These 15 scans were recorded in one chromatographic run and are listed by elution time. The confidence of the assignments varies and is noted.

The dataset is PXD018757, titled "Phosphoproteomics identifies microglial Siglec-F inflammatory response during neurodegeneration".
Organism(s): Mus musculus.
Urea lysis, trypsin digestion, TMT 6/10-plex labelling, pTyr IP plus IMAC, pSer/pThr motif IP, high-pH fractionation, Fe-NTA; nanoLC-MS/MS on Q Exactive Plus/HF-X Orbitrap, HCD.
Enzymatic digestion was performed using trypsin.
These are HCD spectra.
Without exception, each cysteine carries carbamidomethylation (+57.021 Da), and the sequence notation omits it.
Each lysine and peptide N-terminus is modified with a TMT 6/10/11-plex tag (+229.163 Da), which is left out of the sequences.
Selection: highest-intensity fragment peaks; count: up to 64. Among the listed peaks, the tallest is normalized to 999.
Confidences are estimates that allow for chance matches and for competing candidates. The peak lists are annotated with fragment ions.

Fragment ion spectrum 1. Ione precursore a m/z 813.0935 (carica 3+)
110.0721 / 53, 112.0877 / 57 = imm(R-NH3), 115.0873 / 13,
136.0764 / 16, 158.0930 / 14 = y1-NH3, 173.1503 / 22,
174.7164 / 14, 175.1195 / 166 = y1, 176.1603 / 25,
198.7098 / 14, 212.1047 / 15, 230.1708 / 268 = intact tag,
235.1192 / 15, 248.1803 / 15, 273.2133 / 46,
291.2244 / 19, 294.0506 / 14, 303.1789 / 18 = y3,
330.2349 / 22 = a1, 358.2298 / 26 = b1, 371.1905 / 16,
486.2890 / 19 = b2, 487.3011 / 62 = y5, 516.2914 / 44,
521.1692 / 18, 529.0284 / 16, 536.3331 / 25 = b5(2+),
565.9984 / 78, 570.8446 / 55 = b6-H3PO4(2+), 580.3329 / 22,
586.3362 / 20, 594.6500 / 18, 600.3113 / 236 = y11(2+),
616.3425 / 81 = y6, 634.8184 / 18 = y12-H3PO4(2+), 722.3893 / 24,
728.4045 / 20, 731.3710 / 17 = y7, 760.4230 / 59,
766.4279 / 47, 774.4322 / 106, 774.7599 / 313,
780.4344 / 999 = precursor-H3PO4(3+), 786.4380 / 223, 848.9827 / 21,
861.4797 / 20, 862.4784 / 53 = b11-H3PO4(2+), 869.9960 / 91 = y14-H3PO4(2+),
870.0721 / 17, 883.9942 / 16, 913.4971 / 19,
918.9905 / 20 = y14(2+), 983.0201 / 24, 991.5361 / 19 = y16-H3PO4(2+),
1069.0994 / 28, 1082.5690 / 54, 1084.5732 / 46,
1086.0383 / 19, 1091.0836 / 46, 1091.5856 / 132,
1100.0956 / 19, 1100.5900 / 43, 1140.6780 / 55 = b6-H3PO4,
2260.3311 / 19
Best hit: QQDLKS[+79.9663]PSQRDEIAGAR (0.99)
Theoretical neutral mass: 2436.2528 Da
Explained intensity: 56%
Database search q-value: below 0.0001
Stretches of unproven order: L4-K5, P7-R10, I13-A14, G15-A16

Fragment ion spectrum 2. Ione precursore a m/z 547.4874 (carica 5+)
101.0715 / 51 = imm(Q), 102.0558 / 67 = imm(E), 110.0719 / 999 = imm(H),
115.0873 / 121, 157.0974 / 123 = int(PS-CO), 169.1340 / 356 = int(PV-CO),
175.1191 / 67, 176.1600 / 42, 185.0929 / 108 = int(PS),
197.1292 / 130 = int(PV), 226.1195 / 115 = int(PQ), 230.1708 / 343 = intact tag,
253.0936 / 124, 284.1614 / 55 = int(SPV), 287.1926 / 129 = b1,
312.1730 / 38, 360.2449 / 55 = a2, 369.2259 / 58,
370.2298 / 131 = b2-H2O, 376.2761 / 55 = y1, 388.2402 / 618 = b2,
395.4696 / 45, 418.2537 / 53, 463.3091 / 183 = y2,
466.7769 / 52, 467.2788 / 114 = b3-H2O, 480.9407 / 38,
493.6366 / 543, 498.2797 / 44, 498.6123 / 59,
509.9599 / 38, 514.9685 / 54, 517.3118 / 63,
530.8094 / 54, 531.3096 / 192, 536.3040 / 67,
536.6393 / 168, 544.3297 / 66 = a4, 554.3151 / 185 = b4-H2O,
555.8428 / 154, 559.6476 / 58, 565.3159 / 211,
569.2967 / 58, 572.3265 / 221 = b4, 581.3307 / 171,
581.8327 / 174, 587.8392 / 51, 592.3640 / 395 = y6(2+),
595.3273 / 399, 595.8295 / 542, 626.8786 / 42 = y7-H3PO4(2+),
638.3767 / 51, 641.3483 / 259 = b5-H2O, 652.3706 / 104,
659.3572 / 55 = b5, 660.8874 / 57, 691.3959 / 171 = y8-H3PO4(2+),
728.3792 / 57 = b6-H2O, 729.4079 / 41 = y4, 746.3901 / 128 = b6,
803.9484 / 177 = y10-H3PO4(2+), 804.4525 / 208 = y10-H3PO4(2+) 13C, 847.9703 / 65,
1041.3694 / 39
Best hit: GTPSSSPVSPQES[+79.9663]PKHESK (0.98)
Theoretical neutral mass: 2732.3991 Da
Explained intensity: 58%
Stretches of unproven order: P3-S4, P7-S13, P14-K15, H16-E17

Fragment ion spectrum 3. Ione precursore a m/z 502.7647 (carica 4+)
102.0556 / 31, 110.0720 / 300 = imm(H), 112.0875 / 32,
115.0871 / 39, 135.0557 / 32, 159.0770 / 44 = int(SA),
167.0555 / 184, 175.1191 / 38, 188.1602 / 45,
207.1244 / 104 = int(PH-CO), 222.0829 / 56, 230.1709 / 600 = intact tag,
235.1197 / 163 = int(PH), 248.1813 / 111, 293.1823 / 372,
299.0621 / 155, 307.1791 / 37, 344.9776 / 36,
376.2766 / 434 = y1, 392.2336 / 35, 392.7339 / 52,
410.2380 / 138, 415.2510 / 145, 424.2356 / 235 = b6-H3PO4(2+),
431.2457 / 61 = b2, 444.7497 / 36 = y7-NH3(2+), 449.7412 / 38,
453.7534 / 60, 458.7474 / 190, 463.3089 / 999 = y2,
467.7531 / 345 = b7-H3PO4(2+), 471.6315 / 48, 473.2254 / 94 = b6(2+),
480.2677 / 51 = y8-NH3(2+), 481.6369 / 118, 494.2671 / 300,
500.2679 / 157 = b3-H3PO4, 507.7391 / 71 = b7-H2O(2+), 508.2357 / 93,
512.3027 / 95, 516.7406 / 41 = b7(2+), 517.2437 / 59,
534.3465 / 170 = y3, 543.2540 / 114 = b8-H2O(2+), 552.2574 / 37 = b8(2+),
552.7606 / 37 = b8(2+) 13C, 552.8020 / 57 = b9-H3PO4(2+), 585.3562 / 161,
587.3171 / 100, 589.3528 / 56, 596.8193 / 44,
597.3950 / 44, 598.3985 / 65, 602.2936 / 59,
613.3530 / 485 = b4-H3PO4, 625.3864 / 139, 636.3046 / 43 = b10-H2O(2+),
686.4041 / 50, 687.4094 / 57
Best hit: SNS[+79.9663]LPHSAVSNAASK (0.95)
Theoretical neutral mass: 2007.0192 Da
Explained intensity: 59%
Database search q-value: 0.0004
Stretches of unproven order: S1-N2, S3-H6, V9-A12

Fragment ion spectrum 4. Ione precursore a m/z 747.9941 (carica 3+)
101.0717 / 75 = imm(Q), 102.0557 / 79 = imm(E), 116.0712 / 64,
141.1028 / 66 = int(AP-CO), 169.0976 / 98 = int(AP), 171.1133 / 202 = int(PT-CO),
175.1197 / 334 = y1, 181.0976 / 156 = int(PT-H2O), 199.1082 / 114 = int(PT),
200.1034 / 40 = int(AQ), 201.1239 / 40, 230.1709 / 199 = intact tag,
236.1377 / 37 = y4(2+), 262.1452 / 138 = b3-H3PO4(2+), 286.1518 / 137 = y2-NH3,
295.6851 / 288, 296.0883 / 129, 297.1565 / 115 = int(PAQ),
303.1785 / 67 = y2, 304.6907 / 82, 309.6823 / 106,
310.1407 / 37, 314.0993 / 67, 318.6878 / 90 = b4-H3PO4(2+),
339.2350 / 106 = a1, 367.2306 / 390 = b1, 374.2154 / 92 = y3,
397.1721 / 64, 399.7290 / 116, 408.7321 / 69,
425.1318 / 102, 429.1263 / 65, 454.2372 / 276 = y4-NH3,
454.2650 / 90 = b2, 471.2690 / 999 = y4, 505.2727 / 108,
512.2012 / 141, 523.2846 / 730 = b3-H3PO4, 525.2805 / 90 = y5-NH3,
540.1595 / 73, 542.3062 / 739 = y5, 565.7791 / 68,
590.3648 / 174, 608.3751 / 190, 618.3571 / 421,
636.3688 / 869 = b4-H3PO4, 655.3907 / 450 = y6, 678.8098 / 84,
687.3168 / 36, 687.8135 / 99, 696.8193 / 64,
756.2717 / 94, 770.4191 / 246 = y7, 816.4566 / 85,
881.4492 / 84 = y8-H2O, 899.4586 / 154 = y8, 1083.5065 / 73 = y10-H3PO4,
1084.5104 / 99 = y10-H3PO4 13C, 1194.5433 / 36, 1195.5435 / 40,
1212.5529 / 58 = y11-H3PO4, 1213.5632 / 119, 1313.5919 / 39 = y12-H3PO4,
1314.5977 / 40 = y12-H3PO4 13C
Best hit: HSS[+79.9663]LPTES[+79.9663]DEDIAPAQR (0.90); else HSS[+79.9663]LPT[+79.9663]ESDEDIAPAQR (0.05)
The peaks do not settle the modification site.
Theoretical neutral mass: 2240.9555 Da
Explained intensity: 71%
Stretches of unproven order: S3-D9

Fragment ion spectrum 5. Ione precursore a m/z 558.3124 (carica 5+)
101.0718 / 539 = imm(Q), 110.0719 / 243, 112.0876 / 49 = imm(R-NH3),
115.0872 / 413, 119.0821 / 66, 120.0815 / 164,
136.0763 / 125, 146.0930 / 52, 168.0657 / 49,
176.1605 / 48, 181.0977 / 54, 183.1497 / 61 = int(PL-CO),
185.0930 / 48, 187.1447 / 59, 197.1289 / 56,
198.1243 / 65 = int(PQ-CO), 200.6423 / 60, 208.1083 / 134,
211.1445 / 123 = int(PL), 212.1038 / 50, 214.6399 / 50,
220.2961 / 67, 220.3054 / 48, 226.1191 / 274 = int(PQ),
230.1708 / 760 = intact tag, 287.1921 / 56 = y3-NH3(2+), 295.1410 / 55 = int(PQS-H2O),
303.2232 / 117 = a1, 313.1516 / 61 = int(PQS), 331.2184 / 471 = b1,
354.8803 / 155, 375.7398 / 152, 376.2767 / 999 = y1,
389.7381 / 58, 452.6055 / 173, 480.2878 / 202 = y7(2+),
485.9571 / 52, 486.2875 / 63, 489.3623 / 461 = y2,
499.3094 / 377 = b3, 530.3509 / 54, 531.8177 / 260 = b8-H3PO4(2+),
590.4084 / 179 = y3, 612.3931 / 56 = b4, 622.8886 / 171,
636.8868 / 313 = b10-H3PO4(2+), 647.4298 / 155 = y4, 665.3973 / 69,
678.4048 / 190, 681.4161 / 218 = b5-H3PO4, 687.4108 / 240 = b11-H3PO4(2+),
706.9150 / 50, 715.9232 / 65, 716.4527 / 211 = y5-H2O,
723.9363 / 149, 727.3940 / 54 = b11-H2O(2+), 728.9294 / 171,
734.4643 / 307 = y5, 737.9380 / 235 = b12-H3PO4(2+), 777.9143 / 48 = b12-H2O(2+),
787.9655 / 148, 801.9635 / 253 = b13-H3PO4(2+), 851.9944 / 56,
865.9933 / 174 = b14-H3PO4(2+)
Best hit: TPALS[+79.9663]PQRPLTTQQPQSGTLK (0.99)
Theoretical neutral mass: 2786.5097 Da
Explained intensity: 67%
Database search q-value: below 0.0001
Stretches of unproven order: P2-A3, S5-Q14, P15-Q16

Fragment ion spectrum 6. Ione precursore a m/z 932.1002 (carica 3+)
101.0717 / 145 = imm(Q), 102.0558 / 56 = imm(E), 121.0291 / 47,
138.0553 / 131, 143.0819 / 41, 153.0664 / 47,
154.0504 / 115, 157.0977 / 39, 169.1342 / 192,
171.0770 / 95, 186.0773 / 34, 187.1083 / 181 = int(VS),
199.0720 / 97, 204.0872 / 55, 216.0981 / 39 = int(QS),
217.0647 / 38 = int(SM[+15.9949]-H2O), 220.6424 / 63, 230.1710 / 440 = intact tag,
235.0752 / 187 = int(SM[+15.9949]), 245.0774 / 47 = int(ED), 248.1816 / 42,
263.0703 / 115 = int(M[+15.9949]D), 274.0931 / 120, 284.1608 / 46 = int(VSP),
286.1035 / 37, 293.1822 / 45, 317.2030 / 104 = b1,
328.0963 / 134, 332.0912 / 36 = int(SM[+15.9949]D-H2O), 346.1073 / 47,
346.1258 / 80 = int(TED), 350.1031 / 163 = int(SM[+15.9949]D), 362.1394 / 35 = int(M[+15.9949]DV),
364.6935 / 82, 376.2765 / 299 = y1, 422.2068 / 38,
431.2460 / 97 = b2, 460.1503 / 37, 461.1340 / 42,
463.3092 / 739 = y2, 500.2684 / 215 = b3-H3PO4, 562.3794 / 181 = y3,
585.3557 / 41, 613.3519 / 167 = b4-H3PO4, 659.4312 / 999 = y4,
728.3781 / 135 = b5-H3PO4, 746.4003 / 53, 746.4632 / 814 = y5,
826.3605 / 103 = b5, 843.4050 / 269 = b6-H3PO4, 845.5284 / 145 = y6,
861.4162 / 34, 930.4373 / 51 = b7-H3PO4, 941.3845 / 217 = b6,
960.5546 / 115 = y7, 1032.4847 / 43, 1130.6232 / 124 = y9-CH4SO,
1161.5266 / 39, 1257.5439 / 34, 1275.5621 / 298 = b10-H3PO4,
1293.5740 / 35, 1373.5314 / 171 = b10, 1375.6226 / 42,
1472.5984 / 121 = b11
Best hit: SNS[+79.9663]LDDSTEDVQSM[+15.9949]DVSPVSK (0.99)
Theoretical neutral mass: 2793.2669 Da
Explained intensity: 79%
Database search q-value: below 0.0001
Stretches of unproven order: S3-D5, S7-D10, Q12-M14

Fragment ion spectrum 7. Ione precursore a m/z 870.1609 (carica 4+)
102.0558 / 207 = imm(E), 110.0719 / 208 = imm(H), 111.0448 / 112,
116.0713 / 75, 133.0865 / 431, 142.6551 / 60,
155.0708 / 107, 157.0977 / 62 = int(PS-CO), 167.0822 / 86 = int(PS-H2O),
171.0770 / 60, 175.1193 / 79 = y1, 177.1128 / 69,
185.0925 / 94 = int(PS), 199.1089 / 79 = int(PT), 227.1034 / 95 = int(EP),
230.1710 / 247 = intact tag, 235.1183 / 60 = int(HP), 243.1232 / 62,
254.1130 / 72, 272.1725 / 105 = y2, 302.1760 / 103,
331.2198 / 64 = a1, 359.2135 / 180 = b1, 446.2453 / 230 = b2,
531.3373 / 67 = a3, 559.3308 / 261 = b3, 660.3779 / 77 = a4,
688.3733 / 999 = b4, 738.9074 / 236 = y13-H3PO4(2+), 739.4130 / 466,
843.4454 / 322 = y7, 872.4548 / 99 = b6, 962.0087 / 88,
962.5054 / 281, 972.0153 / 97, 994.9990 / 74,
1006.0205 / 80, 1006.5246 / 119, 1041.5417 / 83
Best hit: ESLEPSSM[+15.9949]EASPEM[+15.9949]HPPTRLS[+79.9663]PQQAFPR (0.80); else ESLEPSSM[+15.9949]EASPEM[+15.9949]HPPT[+79.9663]RLSPQQAFPR (0.10)
The peaks do not settle the modification site.

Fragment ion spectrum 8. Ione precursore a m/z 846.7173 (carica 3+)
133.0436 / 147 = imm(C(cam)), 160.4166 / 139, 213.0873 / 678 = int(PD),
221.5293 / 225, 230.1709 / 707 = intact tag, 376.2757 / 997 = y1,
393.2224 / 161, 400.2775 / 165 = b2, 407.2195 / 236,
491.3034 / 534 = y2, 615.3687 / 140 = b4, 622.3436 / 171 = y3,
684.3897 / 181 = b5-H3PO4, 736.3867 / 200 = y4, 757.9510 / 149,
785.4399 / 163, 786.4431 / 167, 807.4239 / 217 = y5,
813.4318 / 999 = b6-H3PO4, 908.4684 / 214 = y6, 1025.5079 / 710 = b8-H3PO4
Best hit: GISQS[+79.9663]EPDLSCM[+15.9949]TANMDK (0.95)
Theoretical neutral mass: 2537.1255 Da
Explained intensity: 83%
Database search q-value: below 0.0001
Stretches of unproven order: G1-I2, S3-Q4, S5-M12

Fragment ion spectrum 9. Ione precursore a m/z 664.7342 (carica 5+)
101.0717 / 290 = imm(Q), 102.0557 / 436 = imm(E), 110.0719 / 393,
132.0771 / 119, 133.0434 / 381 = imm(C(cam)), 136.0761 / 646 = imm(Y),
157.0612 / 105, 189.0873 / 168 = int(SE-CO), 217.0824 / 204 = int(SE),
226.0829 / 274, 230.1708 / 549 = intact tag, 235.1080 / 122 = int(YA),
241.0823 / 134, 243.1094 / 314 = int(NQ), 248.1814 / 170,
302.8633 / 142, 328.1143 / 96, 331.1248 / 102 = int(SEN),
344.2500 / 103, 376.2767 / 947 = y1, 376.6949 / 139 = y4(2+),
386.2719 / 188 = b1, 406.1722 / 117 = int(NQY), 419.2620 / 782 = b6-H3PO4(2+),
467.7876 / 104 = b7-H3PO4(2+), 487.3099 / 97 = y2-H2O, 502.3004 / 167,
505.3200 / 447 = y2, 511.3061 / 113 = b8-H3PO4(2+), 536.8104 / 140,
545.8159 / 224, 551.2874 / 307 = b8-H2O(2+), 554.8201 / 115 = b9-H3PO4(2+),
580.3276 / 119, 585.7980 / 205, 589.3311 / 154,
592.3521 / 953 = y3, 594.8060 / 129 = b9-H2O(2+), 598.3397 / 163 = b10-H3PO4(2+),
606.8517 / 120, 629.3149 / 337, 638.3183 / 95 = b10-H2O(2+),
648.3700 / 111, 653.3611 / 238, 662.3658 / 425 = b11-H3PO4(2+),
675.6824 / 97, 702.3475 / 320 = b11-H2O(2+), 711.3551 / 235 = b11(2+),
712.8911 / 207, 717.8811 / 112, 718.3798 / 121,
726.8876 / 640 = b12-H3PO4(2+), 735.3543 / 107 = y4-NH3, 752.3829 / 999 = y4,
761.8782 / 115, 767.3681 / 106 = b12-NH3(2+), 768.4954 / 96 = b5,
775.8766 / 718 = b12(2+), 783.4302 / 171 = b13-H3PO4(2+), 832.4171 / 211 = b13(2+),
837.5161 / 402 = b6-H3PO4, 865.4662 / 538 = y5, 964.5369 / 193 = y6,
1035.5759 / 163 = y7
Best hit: RPVSVS[+79.9663]PSSSQEISENQYAVICSEK (0.95)
Theoretical neutral mass: 3318.6209 Da
Explained intensity: 77%
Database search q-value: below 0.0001
Stretches of unproven order: P2-V5, S6-Q11, S14-Y18

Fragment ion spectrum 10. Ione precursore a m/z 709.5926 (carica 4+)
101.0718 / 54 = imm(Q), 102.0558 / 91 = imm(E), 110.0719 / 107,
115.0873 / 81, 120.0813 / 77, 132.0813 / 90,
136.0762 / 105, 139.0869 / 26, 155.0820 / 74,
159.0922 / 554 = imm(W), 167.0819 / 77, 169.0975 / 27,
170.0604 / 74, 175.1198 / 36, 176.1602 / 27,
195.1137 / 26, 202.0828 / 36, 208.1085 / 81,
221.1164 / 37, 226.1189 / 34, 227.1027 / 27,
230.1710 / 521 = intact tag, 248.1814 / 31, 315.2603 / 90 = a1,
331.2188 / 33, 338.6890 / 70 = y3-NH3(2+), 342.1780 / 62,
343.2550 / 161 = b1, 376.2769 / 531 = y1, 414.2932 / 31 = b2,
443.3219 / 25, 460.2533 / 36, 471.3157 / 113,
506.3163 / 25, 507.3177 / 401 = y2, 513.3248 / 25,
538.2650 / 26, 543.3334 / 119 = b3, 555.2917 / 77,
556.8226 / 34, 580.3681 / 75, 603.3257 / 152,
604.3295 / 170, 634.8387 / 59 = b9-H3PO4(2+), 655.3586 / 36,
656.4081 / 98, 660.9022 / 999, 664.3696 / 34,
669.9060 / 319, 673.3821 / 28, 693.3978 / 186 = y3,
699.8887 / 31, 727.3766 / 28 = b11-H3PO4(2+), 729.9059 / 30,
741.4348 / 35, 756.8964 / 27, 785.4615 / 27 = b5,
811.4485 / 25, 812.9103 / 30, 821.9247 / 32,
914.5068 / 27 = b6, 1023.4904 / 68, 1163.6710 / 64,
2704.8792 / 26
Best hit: IAELEEERS[+79.9663]QGSTSNSDWMK (0.95)
Theoretical neutral mass: 2834.3199 Da
Explained intensity: 44%
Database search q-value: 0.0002
Stretches of unproven order: L4-E5, E7-D17

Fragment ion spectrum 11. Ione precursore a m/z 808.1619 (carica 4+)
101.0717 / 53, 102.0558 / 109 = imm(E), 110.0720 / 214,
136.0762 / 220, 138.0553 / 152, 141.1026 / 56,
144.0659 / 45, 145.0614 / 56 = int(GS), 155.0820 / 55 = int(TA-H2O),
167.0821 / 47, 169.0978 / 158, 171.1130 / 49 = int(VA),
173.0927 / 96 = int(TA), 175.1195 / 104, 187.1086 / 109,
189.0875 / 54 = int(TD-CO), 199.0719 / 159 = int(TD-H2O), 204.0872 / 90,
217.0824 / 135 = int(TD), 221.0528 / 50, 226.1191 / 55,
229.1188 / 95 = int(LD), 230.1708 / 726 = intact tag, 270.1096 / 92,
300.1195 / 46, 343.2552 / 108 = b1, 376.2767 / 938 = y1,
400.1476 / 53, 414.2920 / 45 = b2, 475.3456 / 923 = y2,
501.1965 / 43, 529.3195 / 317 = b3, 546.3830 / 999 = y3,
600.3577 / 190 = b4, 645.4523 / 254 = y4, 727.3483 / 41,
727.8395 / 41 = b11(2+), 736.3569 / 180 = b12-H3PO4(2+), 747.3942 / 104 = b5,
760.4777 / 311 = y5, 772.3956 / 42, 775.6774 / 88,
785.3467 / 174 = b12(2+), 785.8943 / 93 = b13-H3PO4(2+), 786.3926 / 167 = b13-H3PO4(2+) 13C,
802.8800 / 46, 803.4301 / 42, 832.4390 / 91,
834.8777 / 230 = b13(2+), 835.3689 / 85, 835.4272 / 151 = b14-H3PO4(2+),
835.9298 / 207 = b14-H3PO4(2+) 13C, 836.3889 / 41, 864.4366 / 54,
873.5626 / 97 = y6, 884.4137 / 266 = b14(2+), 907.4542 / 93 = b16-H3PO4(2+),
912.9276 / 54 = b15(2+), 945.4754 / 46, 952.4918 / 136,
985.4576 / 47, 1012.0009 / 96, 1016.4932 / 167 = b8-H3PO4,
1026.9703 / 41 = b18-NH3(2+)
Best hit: LADAM[+15.9949]AES[+79.9663]PSRDVVGSGTDTALDVAVK (0.95)
Theoretical neutral mass: 3228.5991 Da
Explained intensity: 76%
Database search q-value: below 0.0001
Stretches of unproven order: A6-R11, S16-A21

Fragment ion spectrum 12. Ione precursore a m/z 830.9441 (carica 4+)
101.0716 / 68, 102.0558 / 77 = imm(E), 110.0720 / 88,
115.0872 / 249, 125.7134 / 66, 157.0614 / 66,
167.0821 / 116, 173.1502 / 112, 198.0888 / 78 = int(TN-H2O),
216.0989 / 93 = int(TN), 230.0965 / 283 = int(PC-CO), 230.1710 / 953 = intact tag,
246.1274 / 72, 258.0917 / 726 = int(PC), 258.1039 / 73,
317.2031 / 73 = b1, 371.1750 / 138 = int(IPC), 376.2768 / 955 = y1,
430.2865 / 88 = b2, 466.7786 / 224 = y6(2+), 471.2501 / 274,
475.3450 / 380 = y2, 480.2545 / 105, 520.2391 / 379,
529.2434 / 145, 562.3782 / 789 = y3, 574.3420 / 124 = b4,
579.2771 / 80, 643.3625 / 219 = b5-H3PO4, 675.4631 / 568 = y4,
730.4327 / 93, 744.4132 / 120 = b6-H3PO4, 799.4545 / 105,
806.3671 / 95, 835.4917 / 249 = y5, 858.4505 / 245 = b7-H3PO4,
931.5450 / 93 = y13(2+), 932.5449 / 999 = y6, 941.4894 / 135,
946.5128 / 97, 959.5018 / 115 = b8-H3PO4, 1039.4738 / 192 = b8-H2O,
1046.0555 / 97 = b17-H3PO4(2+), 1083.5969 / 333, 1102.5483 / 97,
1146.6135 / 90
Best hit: SLSGS[+79.9663]TNTVSSEGVTKDSIPCLSVK (0.70); else SLSGST[+79.9663]NTVSSEGVTKDSIPCLSVK (0.20); else SLS[+79.9663]GSTNTVSSEGVTKDSIPCLSVK (0.10)
The peaks do not settle the modification site.

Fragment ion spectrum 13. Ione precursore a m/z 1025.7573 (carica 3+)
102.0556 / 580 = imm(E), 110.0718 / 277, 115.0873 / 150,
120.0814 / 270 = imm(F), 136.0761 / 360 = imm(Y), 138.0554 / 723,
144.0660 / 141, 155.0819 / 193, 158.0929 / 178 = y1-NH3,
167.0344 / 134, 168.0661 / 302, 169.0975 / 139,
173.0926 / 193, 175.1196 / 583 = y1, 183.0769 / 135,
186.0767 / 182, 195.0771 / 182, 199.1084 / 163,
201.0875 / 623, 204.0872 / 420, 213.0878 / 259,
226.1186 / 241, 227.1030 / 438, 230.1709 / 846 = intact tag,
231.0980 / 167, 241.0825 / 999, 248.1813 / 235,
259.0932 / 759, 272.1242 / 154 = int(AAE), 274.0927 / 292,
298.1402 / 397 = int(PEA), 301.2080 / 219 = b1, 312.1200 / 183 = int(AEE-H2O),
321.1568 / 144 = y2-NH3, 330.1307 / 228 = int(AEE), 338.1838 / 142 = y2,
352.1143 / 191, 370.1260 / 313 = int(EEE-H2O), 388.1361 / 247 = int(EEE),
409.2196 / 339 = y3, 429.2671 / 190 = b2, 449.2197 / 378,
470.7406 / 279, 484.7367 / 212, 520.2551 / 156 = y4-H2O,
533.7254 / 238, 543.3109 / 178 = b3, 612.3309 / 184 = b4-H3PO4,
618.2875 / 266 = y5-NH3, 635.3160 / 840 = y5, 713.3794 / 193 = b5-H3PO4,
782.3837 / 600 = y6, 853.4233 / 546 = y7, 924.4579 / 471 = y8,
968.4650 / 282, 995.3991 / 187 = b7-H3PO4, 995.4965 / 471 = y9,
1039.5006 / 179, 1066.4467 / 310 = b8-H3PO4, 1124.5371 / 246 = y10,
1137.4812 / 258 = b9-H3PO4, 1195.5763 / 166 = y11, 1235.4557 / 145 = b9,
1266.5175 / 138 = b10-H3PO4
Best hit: AQNS[+79.9663]TDS[+79.9663]AAEEEEEAEAAAFPEAYR (0.75); else AQNST[+79.9663]DS[+79.9663]AAEEEEEAEAAAFPEAYR (0.20)
The peaks do not settle the modification site.

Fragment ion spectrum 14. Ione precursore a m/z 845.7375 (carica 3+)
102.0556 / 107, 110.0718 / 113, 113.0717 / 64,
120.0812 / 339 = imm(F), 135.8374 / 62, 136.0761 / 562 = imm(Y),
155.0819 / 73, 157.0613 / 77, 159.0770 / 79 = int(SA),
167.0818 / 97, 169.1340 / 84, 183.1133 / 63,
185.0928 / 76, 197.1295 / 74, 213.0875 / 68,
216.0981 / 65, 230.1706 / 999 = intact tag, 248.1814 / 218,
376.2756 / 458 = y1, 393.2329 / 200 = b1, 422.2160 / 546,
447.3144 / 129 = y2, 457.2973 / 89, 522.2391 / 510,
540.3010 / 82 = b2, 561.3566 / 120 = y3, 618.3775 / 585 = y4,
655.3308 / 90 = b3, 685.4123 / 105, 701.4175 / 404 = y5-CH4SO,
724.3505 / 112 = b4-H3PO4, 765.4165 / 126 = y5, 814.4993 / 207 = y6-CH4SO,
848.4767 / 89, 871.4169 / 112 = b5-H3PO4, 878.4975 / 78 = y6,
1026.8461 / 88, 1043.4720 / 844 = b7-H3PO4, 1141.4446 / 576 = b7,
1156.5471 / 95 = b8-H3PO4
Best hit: YFDS[+79.9663]FGDLSSASAIM[+15.9949]GNAK (0.99)
Theoretical neutral mass: 2534.1806 Da
Explained intensity: 70%
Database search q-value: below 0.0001
Stretches of unproven order: S4-D7, L8-A13

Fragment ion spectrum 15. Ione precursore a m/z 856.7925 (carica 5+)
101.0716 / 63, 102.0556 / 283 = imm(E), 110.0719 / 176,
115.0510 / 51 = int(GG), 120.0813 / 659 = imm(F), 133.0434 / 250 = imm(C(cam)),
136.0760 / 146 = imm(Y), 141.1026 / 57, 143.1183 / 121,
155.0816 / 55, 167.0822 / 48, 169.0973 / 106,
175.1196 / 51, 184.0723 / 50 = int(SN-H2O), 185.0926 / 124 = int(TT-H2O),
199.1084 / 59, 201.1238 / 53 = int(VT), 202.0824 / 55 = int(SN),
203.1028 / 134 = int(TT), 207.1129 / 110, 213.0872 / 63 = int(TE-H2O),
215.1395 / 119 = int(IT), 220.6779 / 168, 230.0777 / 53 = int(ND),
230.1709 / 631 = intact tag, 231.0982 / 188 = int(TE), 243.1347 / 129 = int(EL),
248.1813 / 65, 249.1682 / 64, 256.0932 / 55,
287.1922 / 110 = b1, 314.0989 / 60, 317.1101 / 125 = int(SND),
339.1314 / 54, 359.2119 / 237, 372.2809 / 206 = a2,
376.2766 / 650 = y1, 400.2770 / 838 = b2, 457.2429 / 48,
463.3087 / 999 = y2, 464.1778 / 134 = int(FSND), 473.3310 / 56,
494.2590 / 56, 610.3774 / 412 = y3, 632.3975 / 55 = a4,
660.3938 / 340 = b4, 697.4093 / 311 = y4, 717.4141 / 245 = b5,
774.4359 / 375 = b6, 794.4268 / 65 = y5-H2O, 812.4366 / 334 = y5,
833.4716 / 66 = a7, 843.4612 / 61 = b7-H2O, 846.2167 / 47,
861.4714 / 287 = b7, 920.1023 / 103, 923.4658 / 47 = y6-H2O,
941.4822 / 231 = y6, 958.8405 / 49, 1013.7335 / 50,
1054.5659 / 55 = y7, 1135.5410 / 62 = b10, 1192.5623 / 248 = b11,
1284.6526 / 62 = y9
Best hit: GLPYGGSCGGGIDGGGSS[+79.9663]VTTSGEFSNDITELEDSFSK (0.20); else GLPYGGSCGGGIDGGGS[+79.9663]SVTTSGEFSNDITELEDSFSK (0.15); else GLPYGGSCGGGIDGGGSSVTTS[+79.9663]GEFSNDITELEDSFSK (0.15); else GLPYGGSCGGGIDGGGSSVTTSGEFS[+79.9663]NDITELEDSFSK (0.15); else none of these (0.35)
The peaks do not settle the modification site.